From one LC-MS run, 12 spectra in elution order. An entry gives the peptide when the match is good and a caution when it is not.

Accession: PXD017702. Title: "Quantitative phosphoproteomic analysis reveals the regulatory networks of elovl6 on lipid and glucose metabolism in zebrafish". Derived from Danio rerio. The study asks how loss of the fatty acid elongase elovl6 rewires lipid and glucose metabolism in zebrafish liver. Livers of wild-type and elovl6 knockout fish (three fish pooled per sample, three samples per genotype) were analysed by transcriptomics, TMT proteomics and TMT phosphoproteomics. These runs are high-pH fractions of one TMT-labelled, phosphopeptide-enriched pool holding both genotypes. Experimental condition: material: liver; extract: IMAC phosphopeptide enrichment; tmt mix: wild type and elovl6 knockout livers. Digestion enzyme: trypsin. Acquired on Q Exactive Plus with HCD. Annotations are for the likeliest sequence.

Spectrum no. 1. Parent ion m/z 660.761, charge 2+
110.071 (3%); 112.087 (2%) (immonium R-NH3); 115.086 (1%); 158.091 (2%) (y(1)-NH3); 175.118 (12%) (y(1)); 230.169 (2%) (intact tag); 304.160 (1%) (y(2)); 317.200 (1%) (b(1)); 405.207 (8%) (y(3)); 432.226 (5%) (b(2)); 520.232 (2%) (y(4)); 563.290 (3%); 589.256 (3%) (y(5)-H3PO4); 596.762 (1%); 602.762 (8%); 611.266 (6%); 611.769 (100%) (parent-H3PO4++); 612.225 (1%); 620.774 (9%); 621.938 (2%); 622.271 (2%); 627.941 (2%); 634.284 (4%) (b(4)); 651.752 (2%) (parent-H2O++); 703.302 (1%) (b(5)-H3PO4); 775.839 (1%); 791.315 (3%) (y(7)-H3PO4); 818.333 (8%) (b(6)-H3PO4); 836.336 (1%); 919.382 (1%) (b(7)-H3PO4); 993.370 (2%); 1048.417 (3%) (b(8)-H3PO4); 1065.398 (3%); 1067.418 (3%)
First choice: (tmt)-SDSDS(ph)DTER (secure)
Formula: C44[13C]4H79N13[15N]O27P | Explained intensity: 77% | Order taken from the database: S3-D4

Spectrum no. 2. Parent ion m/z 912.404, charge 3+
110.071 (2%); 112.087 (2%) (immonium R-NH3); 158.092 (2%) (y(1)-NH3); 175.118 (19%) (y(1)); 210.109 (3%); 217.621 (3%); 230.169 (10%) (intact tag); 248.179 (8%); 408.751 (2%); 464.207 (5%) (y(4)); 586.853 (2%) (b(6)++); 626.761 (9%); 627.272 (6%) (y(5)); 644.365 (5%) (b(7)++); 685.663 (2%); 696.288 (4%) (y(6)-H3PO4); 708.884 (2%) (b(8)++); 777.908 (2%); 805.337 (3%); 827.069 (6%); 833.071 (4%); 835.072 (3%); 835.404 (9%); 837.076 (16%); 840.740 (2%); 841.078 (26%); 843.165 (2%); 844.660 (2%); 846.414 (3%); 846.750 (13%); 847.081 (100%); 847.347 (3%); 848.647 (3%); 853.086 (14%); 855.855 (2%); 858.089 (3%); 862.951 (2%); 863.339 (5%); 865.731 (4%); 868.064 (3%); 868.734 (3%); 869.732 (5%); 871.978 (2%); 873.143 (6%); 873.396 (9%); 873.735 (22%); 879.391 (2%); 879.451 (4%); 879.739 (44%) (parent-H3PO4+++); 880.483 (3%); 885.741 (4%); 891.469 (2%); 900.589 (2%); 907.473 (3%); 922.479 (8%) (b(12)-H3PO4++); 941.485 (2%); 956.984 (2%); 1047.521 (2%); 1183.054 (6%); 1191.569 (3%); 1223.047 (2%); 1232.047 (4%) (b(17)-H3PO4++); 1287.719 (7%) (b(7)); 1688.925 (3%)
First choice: (tmt)-LK(tmt)ESQQDESS(ph)RDS(ph)YSSDR (uncertain); else (tmt)-LK(tmt)ESQQDES(ph)SRDS(ph)YSSDR (uncertain)
These differ only in where the modification sits.

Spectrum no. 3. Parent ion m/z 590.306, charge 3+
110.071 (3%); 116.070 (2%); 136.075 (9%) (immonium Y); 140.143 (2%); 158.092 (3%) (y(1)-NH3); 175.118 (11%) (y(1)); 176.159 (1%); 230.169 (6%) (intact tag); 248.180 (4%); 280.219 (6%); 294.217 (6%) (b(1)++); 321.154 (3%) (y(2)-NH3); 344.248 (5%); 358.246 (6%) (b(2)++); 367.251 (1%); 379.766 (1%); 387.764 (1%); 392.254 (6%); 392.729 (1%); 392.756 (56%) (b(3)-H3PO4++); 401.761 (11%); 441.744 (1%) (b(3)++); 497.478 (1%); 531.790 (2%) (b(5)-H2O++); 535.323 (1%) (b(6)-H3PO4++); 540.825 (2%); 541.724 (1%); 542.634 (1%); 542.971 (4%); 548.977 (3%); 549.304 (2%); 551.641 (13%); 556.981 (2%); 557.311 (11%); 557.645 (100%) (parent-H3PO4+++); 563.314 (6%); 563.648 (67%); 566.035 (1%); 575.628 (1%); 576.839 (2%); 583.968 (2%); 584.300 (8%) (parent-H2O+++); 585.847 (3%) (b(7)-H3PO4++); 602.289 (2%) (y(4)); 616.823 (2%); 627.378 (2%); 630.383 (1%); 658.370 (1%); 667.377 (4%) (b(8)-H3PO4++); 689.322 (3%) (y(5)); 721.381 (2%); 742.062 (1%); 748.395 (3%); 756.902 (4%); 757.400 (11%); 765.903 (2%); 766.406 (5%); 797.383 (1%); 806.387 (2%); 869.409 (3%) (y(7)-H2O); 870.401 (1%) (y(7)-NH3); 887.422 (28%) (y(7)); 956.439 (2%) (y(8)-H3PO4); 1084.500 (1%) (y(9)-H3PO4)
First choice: (tmt)-K(tmt)QS(ph)PTSTYYR (secure)
Formula: C70[13C]8H124N17[15N]2O25P | Explained intensity: 57% | Order taken from the database: P4-T5, T7-Y9

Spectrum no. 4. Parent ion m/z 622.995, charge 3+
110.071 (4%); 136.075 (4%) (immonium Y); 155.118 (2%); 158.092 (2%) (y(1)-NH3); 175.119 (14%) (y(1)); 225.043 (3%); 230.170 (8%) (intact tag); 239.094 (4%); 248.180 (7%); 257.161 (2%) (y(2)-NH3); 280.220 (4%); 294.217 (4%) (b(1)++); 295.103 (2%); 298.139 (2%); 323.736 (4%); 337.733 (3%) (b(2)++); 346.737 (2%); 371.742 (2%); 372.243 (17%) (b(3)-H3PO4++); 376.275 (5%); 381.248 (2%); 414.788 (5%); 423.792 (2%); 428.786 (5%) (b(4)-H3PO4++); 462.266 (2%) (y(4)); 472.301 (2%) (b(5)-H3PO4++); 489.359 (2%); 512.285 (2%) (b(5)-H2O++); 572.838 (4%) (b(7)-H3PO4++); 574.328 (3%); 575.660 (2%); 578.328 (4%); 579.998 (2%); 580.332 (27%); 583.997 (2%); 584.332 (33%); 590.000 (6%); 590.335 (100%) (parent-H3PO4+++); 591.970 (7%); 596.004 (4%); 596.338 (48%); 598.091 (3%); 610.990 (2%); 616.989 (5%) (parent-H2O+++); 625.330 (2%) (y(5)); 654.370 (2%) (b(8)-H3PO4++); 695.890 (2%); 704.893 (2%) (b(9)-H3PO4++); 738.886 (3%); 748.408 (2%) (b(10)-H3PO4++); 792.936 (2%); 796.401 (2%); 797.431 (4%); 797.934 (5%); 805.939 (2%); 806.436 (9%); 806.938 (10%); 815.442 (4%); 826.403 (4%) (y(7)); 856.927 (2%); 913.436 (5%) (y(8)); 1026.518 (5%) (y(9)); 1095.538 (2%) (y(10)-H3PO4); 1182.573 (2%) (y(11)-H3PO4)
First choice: (tmt)-K(tmt)SS(ph)ISSNYTSVR (secure)
Formula: C71[13C]8H134N19[15N]2O28P | Explained intensity: 46% | Order taken from the database: S6-N7, T9-V11

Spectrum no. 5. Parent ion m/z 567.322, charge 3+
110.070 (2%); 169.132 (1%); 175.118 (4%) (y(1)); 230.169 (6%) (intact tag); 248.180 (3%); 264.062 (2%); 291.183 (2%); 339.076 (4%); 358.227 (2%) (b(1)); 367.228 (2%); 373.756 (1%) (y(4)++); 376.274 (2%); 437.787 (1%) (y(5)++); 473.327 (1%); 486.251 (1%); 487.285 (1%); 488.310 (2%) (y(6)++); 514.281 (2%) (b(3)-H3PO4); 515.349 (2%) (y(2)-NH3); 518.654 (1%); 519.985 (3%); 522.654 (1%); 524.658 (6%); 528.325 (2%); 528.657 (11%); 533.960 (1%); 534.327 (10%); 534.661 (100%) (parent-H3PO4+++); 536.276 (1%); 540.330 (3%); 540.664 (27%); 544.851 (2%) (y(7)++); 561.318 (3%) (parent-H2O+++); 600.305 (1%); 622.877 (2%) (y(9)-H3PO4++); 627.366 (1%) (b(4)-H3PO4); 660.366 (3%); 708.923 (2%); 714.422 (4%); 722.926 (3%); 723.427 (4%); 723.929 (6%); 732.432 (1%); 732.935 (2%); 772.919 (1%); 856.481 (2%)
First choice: (tmt)-QSS(ph)ITQTIK(tmt)R (uncertain); else (tmt)-QS(ph)SITQTIK(tmt)R (uncertain)
These differ only in where the modification sits.

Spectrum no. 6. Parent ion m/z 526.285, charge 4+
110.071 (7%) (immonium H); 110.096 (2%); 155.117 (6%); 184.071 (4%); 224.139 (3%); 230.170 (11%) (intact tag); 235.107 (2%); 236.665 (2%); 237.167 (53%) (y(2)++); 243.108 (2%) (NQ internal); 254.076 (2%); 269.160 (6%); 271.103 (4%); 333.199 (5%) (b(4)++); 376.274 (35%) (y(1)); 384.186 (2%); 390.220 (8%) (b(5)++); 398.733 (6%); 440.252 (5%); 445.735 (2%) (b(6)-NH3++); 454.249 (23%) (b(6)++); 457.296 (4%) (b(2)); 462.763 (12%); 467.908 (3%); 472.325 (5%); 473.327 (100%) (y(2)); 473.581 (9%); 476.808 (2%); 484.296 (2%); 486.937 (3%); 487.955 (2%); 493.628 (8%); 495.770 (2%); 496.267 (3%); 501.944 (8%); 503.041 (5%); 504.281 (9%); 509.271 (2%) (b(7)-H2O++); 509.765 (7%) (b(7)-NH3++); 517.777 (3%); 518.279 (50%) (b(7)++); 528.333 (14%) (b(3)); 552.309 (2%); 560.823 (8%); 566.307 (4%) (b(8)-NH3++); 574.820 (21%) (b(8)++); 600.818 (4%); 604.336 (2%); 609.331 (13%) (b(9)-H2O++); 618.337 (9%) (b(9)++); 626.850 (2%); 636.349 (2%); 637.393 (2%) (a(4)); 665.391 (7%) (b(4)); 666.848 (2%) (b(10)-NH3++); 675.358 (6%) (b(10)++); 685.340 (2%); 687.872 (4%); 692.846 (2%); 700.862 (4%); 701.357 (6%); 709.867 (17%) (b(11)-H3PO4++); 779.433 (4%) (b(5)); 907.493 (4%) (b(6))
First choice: (tmt)-NLAHNQQLSNS(ph)LPK(tmt) (favoured); else (tmt)-NLAHNQQLS(ph)NSLPK(tmt) (outside chance)
These differ only in where the modification sits.

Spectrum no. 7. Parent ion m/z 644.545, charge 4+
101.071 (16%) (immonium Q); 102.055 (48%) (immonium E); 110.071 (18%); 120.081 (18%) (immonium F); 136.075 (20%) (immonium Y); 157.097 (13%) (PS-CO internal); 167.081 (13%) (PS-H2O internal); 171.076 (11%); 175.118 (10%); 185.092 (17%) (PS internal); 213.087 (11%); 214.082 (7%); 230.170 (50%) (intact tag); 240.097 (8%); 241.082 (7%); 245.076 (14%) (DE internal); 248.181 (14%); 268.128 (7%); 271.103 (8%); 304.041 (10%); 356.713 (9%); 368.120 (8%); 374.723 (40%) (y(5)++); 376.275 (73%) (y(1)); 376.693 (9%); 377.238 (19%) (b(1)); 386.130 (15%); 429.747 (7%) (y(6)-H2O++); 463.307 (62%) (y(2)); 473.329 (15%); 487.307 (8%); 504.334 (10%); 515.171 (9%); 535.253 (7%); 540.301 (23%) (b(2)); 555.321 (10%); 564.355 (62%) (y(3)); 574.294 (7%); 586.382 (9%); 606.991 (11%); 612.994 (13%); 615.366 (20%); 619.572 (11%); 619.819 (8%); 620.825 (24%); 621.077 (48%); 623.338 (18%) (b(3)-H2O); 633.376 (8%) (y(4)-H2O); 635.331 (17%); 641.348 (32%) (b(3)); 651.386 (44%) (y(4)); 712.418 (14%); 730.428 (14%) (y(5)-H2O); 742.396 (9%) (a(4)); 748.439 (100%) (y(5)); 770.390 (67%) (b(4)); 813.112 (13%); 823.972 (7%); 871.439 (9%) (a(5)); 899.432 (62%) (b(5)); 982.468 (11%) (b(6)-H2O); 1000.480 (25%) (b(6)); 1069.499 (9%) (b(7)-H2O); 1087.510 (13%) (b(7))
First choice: (tmt)-FYTEETSGS(ph)GSDEQPSTSK(tmt) (uncertain); else (tmt)-FYTEETSGSGS(ph)DEQPSTSK(tmt) (uncertain); else (tmt)-FYTEETS(ph)GSGSDEQPSTSK(tmt) (outside chance)
These differ only in where the modification sits.

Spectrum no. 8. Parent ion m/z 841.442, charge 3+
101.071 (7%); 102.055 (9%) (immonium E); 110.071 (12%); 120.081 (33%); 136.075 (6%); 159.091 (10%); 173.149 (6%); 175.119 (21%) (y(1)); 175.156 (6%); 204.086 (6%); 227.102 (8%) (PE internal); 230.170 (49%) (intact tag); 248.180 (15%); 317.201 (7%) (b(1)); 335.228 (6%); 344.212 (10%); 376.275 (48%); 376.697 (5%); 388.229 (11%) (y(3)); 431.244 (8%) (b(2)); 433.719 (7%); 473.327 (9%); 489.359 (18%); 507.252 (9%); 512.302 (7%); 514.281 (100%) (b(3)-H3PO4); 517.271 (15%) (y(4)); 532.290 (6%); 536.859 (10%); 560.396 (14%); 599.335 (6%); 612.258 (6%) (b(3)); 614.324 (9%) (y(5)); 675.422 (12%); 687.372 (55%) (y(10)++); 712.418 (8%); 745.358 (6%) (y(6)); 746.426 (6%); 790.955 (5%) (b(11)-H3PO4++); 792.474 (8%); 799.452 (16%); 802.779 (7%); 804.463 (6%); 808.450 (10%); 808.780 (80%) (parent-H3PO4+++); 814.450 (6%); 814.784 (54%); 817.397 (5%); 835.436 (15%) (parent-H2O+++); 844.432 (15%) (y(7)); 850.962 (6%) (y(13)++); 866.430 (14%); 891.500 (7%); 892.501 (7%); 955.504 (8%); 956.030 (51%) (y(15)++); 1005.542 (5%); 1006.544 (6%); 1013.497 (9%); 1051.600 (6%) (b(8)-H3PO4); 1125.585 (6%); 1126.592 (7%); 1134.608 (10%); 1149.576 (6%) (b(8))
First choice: (tmt)-SNT(ph)PIIVDGK(tmt)DVMPEVNR (secure)
Formula: C100[13C]8H183N26[15N]2O36PS | Explained intensity: 51% | Order taken from the database: P4-I5, I6-D8, G9-D11, V16-N17

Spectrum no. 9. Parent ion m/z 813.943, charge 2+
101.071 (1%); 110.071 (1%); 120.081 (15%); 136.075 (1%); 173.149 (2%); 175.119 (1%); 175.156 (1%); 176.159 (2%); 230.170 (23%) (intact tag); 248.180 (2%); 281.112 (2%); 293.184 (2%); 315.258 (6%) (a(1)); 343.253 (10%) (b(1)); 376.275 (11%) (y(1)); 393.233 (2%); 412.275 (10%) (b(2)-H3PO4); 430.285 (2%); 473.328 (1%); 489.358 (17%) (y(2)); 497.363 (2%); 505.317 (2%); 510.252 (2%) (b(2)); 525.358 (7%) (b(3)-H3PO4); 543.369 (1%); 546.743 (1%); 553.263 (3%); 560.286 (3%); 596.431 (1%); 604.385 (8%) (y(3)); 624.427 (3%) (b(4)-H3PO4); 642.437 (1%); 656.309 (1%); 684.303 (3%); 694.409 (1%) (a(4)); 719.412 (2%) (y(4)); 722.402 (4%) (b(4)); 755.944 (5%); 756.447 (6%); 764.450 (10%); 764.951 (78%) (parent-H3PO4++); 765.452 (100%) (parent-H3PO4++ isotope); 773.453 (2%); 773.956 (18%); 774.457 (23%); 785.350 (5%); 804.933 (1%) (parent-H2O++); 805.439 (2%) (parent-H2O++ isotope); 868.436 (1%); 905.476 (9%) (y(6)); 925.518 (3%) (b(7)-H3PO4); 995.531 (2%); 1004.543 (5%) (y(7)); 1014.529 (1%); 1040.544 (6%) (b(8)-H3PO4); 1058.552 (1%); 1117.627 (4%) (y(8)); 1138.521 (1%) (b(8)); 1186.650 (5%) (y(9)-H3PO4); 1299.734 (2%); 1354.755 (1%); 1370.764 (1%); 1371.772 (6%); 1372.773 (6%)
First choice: (tmt)-IS(ph)LVGEDDLK(tmt) (secure)
Formula: C63[13C]8H122N13[15N]2O25P | Explained intensity: 69% | Order taken from the database: G5-E6

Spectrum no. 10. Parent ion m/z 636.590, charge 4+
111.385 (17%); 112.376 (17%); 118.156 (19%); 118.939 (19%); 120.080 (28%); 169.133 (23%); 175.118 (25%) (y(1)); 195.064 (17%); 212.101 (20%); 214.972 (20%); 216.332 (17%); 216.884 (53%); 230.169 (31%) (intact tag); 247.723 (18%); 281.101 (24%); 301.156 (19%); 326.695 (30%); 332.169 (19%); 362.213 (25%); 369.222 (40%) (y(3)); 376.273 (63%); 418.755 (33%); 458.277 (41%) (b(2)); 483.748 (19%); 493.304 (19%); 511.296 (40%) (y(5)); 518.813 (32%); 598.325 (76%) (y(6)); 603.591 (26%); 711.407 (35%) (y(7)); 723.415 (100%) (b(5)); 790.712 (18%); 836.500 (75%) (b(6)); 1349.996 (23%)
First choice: (tmt)-DLPPALVTSSASTS(ph)PVLSAAPPR (uncertain); else (tmt)-DLPPALVTSSAS(ph)TSPVLSAAPPR (outside chance); else (tmt)-DLPPALVTS(ph)SASTSPVLSAAPPR (outside chance); else (tmt)-DLPPALVTSS(ph)ASTSPVLSAAPPR (outside chance)
These differ only in where the modification sits.

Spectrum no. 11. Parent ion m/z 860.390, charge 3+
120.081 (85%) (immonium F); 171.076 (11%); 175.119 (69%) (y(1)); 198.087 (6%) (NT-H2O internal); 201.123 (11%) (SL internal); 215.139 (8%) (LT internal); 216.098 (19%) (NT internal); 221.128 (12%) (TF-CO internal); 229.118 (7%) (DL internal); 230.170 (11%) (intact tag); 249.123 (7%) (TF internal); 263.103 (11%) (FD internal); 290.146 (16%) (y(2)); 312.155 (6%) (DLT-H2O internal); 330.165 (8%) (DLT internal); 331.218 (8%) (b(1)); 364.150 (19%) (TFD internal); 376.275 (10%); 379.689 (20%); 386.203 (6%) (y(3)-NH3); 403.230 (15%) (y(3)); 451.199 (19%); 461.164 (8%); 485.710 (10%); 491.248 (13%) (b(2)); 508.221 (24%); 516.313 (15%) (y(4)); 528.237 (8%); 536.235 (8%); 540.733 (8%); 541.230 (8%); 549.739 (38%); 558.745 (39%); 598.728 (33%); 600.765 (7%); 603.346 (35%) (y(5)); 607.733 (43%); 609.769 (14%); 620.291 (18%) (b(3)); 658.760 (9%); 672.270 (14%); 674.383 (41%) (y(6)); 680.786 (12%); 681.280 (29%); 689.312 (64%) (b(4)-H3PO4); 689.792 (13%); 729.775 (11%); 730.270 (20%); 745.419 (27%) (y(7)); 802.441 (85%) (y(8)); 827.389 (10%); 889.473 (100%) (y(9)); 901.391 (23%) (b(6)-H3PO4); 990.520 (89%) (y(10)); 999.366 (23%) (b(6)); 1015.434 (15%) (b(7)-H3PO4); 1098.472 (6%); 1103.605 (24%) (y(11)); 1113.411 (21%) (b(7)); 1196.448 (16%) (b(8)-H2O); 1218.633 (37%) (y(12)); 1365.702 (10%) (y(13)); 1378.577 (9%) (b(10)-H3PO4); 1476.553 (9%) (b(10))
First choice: (tmt)-TC(cam)ES(ph)PDNTFDLTSGAASLLDR (secure)
Formula: C101[13C]4H169N27[15N]O43PS | Explained intensity: 70% | Order taken from the database: S4-D6

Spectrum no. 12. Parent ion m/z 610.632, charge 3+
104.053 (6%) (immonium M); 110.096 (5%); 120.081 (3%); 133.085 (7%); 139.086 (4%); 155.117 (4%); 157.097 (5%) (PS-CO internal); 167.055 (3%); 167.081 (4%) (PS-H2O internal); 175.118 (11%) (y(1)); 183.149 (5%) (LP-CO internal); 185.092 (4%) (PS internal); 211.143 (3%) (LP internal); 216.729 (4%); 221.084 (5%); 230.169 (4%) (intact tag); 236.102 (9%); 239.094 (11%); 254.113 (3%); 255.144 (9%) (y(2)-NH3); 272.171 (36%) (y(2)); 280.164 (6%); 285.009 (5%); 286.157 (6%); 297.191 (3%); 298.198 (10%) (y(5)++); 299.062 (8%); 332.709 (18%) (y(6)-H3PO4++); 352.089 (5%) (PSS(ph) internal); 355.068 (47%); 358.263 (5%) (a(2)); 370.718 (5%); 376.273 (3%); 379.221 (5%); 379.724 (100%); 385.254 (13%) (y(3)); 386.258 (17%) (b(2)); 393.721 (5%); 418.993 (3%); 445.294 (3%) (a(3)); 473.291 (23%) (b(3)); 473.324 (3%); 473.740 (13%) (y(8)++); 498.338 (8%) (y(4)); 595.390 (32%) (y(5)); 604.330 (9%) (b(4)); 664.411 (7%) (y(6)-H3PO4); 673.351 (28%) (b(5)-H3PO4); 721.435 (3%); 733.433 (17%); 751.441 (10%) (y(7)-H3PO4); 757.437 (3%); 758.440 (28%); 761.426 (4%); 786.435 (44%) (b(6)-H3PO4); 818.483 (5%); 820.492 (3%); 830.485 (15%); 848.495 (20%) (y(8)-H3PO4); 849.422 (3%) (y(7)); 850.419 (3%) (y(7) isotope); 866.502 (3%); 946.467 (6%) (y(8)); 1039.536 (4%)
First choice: (tmt)-GVSMS(ph)LPSS(ph)PLLPR (secure)
Formula: C71[13C]4H131N18[15N]O27P2S | Explained intensity: 51% | Order taken from the database: G1-V2, S5-L6, S8-S9